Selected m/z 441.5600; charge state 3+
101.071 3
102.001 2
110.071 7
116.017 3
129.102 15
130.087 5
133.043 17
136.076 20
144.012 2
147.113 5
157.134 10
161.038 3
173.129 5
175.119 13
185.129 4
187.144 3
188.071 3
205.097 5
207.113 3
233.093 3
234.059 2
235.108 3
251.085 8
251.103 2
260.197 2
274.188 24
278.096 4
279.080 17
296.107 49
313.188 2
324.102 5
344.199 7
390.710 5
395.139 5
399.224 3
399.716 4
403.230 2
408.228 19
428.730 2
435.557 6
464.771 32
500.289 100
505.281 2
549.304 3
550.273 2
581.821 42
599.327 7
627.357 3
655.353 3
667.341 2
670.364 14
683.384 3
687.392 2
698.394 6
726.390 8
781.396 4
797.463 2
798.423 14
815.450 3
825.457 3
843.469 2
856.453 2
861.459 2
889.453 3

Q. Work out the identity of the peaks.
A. 175.12 -> y1+ +R; 274.19 -> y2+ +V; 403.23 -> y3+ +E; 687.39 -> y6+ +AGR; 344.20 -> y6++; 815.45 -> y7+ +Q; 408.23 -> y7++; 464.77 -> y8++ +I; 500.29 -> y9++ +A; 581.82 -> y10++ +Y; 324.10 -> b2+ +C[+57.0215]Y; 395.14 -> b3+ +A; 599.33 -> y5-NH3+; 670.36 -> y6-NH3+; 798.42 -> y7-NH3+; 399.22 -> y7-H2O++; 399.72 -> y7-NH3++; 133.04 -> a1+; 296.11 -> a2+; 435.56 -> p-H2O+++; 157.13 -> AI-CO internal; 185.13 -> AI internal; 207.11 -> YA-CO internal; 235.11 -> YA internal; 313.19 -> AIQ internal; 101.07 -> imm Q; 136.08 -> imm Y

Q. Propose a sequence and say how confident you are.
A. C[+57.0215]YAIQAGREVR
Confidence: near certain
Also possible: none found

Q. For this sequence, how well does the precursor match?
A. m/z (calc) = 441.5593; error = +1.6 ppm.

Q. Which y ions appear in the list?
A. y1, y2, y3, y6, y7, y8, y9 and y10.

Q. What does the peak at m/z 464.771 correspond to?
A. The signal at m/z 464.771 is annotated y8++: the last 8 residues (IQAGREVR), charge 2+.